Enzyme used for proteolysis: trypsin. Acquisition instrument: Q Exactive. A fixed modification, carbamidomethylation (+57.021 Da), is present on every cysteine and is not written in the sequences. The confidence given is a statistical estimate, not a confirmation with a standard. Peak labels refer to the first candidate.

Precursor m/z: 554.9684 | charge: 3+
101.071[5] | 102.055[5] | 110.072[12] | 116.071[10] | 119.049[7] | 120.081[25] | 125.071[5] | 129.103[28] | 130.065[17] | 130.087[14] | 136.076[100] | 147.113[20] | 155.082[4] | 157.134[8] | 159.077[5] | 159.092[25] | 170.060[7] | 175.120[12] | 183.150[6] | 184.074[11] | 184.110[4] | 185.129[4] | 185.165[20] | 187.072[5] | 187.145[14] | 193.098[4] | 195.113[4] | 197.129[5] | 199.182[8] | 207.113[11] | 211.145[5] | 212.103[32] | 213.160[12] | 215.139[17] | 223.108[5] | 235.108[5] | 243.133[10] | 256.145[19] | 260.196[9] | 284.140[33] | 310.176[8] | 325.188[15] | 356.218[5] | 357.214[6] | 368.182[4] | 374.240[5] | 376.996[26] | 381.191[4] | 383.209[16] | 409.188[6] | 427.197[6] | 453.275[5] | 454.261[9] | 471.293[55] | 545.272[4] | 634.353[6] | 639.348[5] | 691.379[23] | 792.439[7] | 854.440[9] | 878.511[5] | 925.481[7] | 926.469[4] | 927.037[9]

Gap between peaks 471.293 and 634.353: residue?
A difference of 163.060 is observed; it matches tyrosine (Y), residue mass 163.063.

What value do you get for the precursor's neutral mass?
The expression (m/z − 1.00728) × 3 evaluates to 1661.883 Da.

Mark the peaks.
147.113 = y1 | 260.196 = y2 | 374.240 = y3 | 471.293 = y4 | 634.353 = y5 | 691.379 = y6 | 854.440 = y7 | 925.481 = y8 | 213.160 = b2 | 356.218 = b3 | 453.275 = b4 | 639.348 = b5 | 129.103 = y1-18 | 130.087 = y1-17 | 357.214 = y3-17 | 454.261 = y4-17 | 185.165 = a2 | 184.110 = int. PN-28 | 207.113 = int. AY-28 | 212.103 = int. PN | 215.139 = int. VE(+14.02)-28 | 235.108 = int. AY | 243.133 = int. VE(+14.02) | 256.145 = int. PW-28 | 284.140 = int. PW | 325.188 = int. PNL | 383.209 = int. PWV | 409.188 = int. E(+14.02)PW-18 | 427.197 = int. E(+14.02)PW | 136.076 = imm Y | 159.092 = imm W

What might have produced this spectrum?
IVE(+14.02)PWVAYGYPNLK 0.90

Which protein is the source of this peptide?
Large ribosomal subunit protein uL30 (rpl-7, Q7SBD5), residues 134 to 147.

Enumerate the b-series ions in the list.
b2, b3, b4 and b5.

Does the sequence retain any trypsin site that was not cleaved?
Missed sites: 0.